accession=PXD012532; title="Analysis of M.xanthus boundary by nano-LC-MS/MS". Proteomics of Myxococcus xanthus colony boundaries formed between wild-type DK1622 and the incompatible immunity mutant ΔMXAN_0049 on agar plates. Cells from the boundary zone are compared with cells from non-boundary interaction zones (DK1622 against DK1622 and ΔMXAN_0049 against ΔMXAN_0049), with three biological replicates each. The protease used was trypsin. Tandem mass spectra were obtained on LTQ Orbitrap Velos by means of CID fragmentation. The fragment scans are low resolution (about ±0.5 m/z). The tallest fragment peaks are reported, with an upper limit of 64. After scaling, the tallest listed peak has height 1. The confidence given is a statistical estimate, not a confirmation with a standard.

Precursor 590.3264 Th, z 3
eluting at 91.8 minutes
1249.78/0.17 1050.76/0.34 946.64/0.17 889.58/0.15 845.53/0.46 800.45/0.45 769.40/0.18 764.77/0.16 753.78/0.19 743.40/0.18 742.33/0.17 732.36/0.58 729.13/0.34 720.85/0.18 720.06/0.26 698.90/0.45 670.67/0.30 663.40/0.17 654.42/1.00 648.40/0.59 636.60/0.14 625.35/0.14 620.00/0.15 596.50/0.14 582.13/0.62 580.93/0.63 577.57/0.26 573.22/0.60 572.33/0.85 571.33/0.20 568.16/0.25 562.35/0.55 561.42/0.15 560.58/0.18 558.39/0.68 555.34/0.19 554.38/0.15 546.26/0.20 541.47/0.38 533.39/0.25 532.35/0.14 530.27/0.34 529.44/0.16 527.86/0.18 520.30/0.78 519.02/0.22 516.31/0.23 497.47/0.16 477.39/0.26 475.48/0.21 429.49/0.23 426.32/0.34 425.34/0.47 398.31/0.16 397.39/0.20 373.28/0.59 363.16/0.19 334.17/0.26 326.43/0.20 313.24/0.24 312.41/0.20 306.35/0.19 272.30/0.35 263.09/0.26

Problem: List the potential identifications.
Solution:
  AGLALDLPLGEAQFTPR 99%

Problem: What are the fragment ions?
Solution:
b7 654.42
y4 520.30
y10++ 558.39
y3 373.28
y5 648.40
b14++ 698.90
b6 541.47
y2 272.30
y13++ 729.13
b11 1050.76
y13-H2O++ 720.06
b4 313.24
y12-H2O++ 663.40
b13 1249.78
y14++ 764.77
b13++ 625.35

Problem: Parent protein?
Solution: Penicillin acylase family protein (MXAN_2906, Q1D8A6), residues 680 to 696.

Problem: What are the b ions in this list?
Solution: b4, b6, b7, b11, b13 and b14.

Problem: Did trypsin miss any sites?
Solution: Missed sites: 0.

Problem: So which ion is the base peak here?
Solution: The peak at m/z 654.42 is the ion b7, which here means the first 7 residues (AGLALDL), charge 1+.